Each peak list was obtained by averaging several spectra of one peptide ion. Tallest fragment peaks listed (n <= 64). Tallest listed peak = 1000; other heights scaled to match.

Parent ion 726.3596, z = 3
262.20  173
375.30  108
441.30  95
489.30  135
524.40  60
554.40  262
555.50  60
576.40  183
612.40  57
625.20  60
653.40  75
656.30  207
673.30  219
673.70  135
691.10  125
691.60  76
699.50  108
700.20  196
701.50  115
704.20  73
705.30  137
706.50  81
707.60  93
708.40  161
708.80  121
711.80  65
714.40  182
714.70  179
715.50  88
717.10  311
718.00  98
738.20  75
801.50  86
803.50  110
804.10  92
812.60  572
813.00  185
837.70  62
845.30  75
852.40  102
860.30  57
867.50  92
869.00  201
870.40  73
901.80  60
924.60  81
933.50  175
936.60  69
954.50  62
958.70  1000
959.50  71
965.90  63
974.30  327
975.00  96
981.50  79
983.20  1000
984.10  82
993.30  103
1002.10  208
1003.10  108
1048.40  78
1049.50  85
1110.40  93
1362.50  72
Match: IVVELPSESIEEM[+15.9949]ESNLSR
Posterior probability: 99%
Mods: oxidation on M13
Molecular formula: C91H153N23O36S
Calculated monoisotopic mass: 2176.0569 Da
Intensity explained: 53%
Bonds covered: 15 of 18
Residues whose order the peaks leave open: I1-V2, P6-E8
Fragment assignments: y2 262.20, y3 375.30, b4 441.30, y4 489.30, b5 554.40, b5 isotope 555.50, y5 576.40, y10++ 612.40, y6 705.30, b14++ 801.50, y14-H2O++ 803.50, y14++ 812.60, y7 852.40, b8 867.50, y15++ 869.00, y16-H2O++ 924.60, y16++ 933.50, b9-H2O 936.60, b9 954.50, b17++ 958.70, y8 981.50, y17++ 983.20, b18++ 1002.10, y9 1110.40

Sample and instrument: Biological source: Schizosaccharomyces pombe. Peptides were fragmented with CID. Fragments were measured at unit resolution, so match them within 0.5 m/z.